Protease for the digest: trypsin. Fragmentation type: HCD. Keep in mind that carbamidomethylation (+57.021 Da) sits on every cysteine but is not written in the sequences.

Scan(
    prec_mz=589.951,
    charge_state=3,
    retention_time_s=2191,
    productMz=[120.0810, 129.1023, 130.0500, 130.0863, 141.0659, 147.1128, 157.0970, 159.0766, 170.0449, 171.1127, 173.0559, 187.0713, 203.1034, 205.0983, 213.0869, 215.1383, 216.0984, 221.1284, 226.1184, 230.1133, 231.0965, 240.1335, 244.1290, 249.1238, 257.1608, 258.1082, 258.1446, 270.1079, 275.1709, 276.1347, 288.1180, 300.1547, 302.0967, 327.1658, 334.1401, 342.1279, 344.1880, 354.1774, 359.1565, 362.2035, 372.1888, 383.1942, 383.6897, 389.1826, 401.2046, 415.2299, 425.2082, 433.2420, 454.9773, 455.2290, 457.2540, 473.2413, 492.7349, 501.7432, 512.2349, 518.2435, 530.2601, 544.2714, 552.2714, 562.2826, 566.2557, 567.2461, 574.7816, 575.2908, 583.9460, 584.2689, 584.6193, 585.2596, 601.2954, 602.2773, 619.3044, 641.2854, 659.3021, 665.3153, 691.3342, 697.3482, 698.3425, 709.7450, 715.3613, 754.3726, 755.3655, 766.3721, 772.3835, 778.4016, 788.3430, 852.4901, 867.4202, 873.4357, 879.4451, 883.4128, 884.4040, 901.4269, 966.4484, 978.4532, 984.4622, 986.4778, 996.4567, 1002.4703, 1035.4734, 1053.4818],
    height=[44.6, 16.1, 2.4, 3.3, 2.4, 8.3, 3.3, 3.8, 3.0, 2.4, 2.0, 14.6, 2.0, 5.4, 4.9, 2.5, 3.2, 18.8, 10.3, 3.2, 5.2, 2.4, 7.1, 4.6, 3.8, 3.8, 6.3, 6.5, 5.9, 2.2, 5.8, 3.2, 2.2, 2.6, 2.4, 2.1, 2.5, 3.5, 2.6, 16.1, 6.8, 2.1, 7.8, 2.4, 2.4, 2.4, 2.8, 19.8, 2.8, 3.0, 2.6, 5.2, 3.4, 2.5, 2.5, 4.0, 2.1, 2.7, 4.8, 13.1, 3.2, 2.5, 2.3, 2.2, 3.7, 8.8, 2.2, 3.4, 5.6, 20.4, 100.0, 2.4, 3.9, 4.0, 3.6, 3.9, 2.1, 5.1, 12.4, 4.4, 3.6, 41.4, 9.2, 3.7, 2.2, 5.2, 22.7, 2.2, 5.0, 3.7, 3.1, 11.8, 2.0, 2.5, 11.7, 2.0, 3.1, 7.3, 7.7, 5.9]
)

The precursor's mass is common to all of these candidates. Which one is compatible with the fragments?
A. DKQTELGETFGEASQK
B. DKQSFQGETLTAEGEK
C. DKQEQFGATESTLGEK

Final answer: A, DKQTELGETFGEASQK. Ion types: b and y; matched: 19 for A, 4 for B and 3 for C.

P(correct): 0.99
Ions assigned:
619.3044  y6+
120.0810  F immonium
766.3721  y7+
867.4202  y8+
602.2773  b5+
433.2420  y4+
221.1284  int TF-CO
129.1023  y1-H2O+
362.2035  y3+
187.0713  int GE
562.2826  y5+
715.3613  b6+
901.4269  b8+
984.4622  b9-H2O+
226.1184  b2-H2O+
772.3835  b7+
147.1128  y1+
383.6897  y7++
1035.4734  y10-H2O+
1002.4703  b9+
244.1290  b2+
372.1888  b3+
270.1079  int GET-H2O
258.1446  y2-NH3+
275.1709  y2+
1053.4818  y10+
288.1180  int GET
601.2954  y6-H2O+
205.0983  int FG
231.0965  int TE
213.0869  int TE-H2O
249.1238  int TF
754.3726  b7-H2O+
518.2435  y10-H2O++
659.3021  b12-H2O++
697.3482  b6-H2O+
258.1082  int GEA
159.0766  int AS
257.1608  y2-H2O+
583.9460  prec-H2O+++
883.4128  b8-H2O+
354.1774  b3-H2O+
492.7349  b9-H2O++
130.0863  y1-NH3+
216.0984  int SQ
300.1547  int ELG
230.1133  int QT
996.4567  y9+
884.4040  b8-NH3+
455.2290  b4-H2O+
425.2082  y8-H2O++
544.2714  y5-H2O+
359.1565  int QTE
501.7432  b9++
978.4532  y9-H2O+
171.1127  int LG
401.2046  int TELG
415.2299  y4-H2O+
141.0659  int AS-H2O
334.1401  int FGE
574.7816  y11-H2O++
873.4357  a8+
203.1034  int TE-CO